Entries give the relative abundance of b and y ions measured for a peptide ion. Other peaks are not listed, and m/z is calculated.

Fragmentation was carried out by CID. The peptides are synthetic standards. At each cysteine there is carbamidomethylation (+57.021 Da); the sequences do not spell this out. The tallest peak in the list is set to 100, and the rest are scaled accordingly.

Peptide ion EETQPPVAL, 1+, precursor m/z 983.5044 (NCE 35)
854.462: 1 (y8)
852.410: 38 (b8)
781.373: 28 (b7)
725.419: 3 (y7)
682.304: 1 (b6)
624.372: 3 (y6)
585.251: 1 (b5)
496.313: 100 (y5)
488.199: 1 (b4)
399.260: 2 (y4)
360.140: 1 (b3)
302.207: 1 (y3)

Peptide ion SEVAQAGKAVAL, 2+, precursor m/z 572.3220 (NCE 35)
1012.542: 7 (b11)
941.505: 73 (b10)
927.562: 2 (y10)
842.437: 14 (b9)
828.494: 5 (y9)
771.400: 4 (b8)
757.457: 6 (y8)
643.305: 3 (b7)
629.398: 8 (y7)
586.283: 7 (b6)
558.361: 17 (y6)
515.246: 26 (b5)
506.775: 100 (b11++)
501.340: 3 (y5)
471.256: 48 (b10++)
464.285: 4 (y10++)
421.722: 17 (b9++)
387.187: 6 (b4)
386.203: 3 (b8++)
379.232: 1 (y8++)
373.245: 2 (y4)
316.150: 5 (b3)
315.203: 1 (y7++)
302.207: 2 (y3)
217.082: 3 (b2)
203.139: 25 (y2)

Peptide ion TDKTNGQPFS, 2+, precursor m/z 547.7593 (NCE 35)
993.464: 1 (y9)
989.469: 1 (b9)
878.437: 10 (y8)
842.400: 1 (b8)
750.342: 5 (y7)
745.348: 100 (b7)
649.294: 3 (y6)
617.289: 3 (b6)
560.267: 7 (b5)
535.251: 3 (y5)
497.235: 1 (y9++)
495.238: 30 (b9++)
478.230: 17 (y4)
446.225: 6 (b4)
439.722: 3 (y8++)
421.704: 4 (b8++)
373.177: 2 (b7++)
350.171: 76 (y3)
345.177: 3 (b3)
309.148: 1 (b6++)
253.118: 3 (y2)
217.082: 13 (b2)

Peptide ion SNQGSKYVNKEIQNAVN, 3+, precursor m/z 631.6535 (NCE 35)
1348.686: 1 (b12)
1291.664: 1 (y11)
1235.601: 1 (b11)
1128.601: 1 (y10)
1106.559: 1 (b10)
1029.532: 1 (y9)
978.464: 1 (b9)
915.489: 1 (y8)
903.461: 1 (y16++)
880.950: 100 (b16++)
864.421: 1 (b8)
846.439: 2 (y15++)
831.416: 31 (b15++)
795.897: 5 (b14++)
787.394: 1 (y7)
782.410: 2 (y14++)
765.353: 1 (b7)
753.899: 1 (y13++)
738.876: 5 (b13++)
710.383: 1 (y12++)
674.846: 6 (b12++)
658.352: 1 (y6)
646.336: 1 (y11++)
618.304: 2 (b11++)
602.289: 1 (b6)
553.783: 1 (b10++)
545.268: 5 (y5)
515.270: 1 (y9++)
489.736: 1 (b9++)
474.194: 1 (b5)
458.248: 1 (y8++)
432.714: 1 (b8++)
417.209: 1 (y4)
387.162: 1 (b4)
383.180: 1 (b7++)
330.141: 1 (b3)
303.166: 1 (y3)
232.129: 1 (y2)
202.082: 1 (b2)

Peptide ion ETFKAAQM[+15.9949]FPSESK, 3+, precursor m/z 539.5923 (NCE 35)
1070.498: 1 (b9)
969.435: 1 (y8)
923.429: 1 (b8)
841.376: 11 (y7)
776.394: 1 (b7)
744.364: 1 (y13++)
694.341: 43 (y6)
648.335: 1 (b6)
620.306: 7 (y11++)
584.279: 1 (b10++)
577.298: 1 (b5)
556.258: 9 (y10++)
547.272: 100 (y5)
520.740: 8 (y9++)
506.261: 1 (b4)
485.221: 13 (y8++)
462.218: 4 (b8++)
450.219: 6 (y4)
421.192: 15 (y7++)
378.166: 1 (b3)
363.187: 1 (y3)
347.674: 8 (y6++)
289.153: 1 (b5++)
274.140: 14 (y5++)
234.145: 5 (y2)
231.098: 1 (b2)
182.097: 1 (y3++)

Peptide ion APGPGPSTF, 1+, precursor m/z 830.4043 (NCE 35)
759.367: 26 (y8)
665.325: 9 (b8)
662.314: 100 (y7)
605.293: 49 (y6)
564.278: 3 (b7)
508.240: 6 (y5)
477.246: 1 (b6)
451.219: 13 (y4)
380.193: 5 (b5)
354.166: 1 (y3)
323.171: 1 (b4)
267.134: 1 (y2)

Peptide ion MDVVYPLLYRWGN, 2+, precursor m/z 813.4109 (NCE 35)
1494.774: 1 (y12)
1493.761: 1 (b12)
1436.740: 1 (b11)
1379.747: 1 (y11)
1280.679: 6 (y10)
1250.660: 11 (b10)
1181.610: 35 (y9)
1094.559: 9 (b9)
1018.547: 100 (y8)
931.496: 15 (b8)
921.494: 3 (y7)
818.412: 1 (b7)
808.410: 1 (y6)
747.891: 15 (y12++)
747.384: 15 (b12++)
718.873: 4 (b11++)
705.328: 5 (b6)
695.326: 26 (y5)
690.377: 7 (y11++)
640.843: 1 (y10++)
625.834: 1 (b10++)
608.275: 27 (b5)
591.309: 9 (y9++)
532.263: 14 (y4)
461.251: 1 (y7++)
445.212: 9 (b4)
376.162: 4 (y3)
346.143: 12 (b3)
247.075: 3 (b2)

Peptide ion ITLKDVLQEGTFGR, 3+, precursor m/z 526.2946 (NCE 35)
1198.668: 1 (b11)
1121.559: 1 (y10)
1097.620: 1 (b10)
1040.599: 2 (b9)
1006.532: 1 (y9)
911.556: 17 (b8)
907.463: 1 (y8)
794.379: 8 (y7)
783.497: 67 (b7)
732.396: 16 (y13++)
701.882: 1 (b13++)
681.872: 72 (y12++)
673.372: 85 (b12++)
670.413: 23 (b6)
666.321: 62 (y6)
625.330: 6 (y11++)
599.838: 22 (b11++)
571.345: 2 (b5)
561.283: 1 (y10++)
549.314: 20 (b10++)
537.278: 78 (y5)
520.803: 41 (b9++)
503.769: 2 (y9++)
480.257: 21 (y4)
456.318: 100 (b4)
456.282: 100 (b8++)
454.235: 7 (y8++)
397.693: 23 (y7++)
392.252: 12 (b7++)
379.209: 36 (y3)
335.710: 1 (b6++)
333.664: 6 (y6++)
328.223: 3 (b3)
269.143: 1 (y5++)
240.632: 2 (y4++)
232.140: 14 (y2)
228.663: 1 (b4++)
215.139: 32 (b2)
175.119: 1 (y1)

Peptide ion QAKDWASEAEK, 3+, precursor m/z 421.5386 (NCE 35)
935.411: 1 (y8)
916.416: 1 (b8)
820.384: 1 (y7)
787.373: 1 (b7)
700.341: 7 (b6)
634.304: 10 (y6)
629.304: 2 (b5)
567.775: 7 (y10++)
563.267: 100 (y5)
558.751: 11 (b10++)
532.256: 5 (y9++)
476.235: 20 (y4)
468.209: 1 (y8++)
458.712: 3 (b8++)
443.225: 2 (b4)
394.190: 5 (b7++)
350.674: 20 (b6++)
347.193: 21 (y3)
328.198: 41 (b3)
317.656: 6 (y6++)
315.156: 5 (b5++)
282.137: 30 (y5++)
276.155: 2 (y2)
238.621: 1 (y4++)
222.116: 1 (b4++)
200.103: 2 (b2)
147.113: 5 (y1)

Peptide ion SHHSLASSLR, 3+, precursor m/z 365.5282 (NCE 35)
733.420: 1 (y7)
720.342: 1 (b7)
646.388: 1 (y6)
633.310: 10 (b6)
562.273: 12 (b5)
533.304: 96 (y5)
504.273: 6 (y9++)
462.267: 100 (y4)
460.733: 8 (b9++)
449.189: 22 (b4)
435.743: 9 (y8++)
404.191: 7 (b8++)
375.235: 26 (y3)
362.157: 1 (b3)
360.675: 6 (b7++)
323.698: 5 (y6++)
317.159: 98 (b6++)
288.203: 30 (y2)
281.640: 90 (b5++)
231.637: 13 (y4++)
225.098: 12 (b2)
188.121: 2 (y3++)
181.582: 1 (b3++)
175.119: 8 (y1)
144.605: 1 (y2++)
113.053: 1 (b2++)

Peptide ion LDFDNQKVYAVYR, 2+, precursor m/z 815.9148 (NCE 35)
1456.711: 2 (b12)
1402.711: 1 (y11)
1293.647: 4 (b11)
1255.643: 2 (y10)
1194.579: 2 (b10)
1140.616: 6 (y9)
1123.542: 6 (b9)
1026.573: 6 (y8)
960.479: 10 (b8)
898.515: 17 (y7)
861.410: 2 (b7)
770.420: 25 (y6)
759.373: 8 (y12++)
733.315: 5 (b6)
728.859: 1 (b12++)
701.859: 100 (y11++)
671.351: 32 (y5)
628.325: 6 (y10++)
605.257: 2 (b5)
570.812: 12 (y9++)
562.275: 2 (b9++)
513.790: 1 (y8++)
508.288: 10 (y4)
491.214: 2 (b4)
449.761: 1 (y7++)
437.251: 4 (y3)
431.209: 1 (b7++)
376.187: 1 (b3)
338.182: 6 (y2)
229.118: 1 (b2)

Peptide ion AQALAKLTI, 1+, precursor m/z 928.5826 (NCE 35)
857.545: 1 (y8)
797.488: 59 (b8)
729.487: 4 (y7)
696.440: 100 (b7)
658.450: 4 (y6)
583.356: 13 (b6)
545.366: 7 (y5)
474.329: 11 (y4)
455.261: 17 (b5)
384.224: 8 (b4)
346.234: 1 (y3)
271.140: 2 (b3)